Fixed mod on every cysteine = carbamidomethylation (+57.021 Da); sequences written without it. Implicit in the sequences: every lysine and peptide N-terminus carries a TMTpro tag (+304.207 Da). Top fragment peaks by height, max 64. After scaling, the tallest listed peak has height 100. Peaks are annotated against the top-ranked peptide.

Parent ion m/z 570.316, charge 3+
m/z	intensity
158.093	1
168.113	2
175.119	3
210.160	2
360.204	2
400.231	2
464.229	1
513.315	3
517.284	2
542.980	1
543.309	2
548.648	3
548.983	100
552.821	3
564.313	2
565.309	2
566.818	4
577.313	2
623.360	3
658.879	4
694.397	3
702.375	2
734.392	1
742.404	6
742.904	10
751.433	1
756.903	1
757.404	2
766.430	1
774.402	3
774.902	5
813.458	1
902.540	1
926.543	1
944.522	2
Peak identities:
175.12  y1 +R
464.23  y4 +AAM[Oxidation]
577.31  y5 +L
360.20  b3(2+) +REE
517.28  b6(2+) +LSN
566.82  b7(2+) +V
623.36  b8(2+) +L
658.88  b9(2+) +A
694.40  b10(2+) +A
158.09  y1-NH3
400.23  y4-CH4SO
513.32  y5-CH4SO
813.46  y8-CH4SO
926.54  y9-CH4SO
702.38  b3-NH3
548.98  prec-CH4SO(3+)
564.31  prec-H2O(3+)
Top candidate: REELSNVLAAM[Oxidation]R, 0.99
Mods: oxidation on M11
Formula: C65[13C]7H126N20[15N]2O23S
Cleavages seen: 7 of 11
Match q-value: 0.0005
Protein's organism: Mus musculus
Observed mass: 1707.926 Da
Residues the ladder does not order: R1-E3, L4-N6

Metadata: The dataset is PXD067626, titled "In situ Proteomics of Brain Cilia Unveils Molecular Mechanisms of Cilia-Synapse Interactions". This sample is of Mus musculus origin. Recorded for this sample: extract: streptavidin-enriched biotinylated proteins; fraction: fraction 8. The enzyme used for digestion was trypsin. Precursors were fragmented using HCD.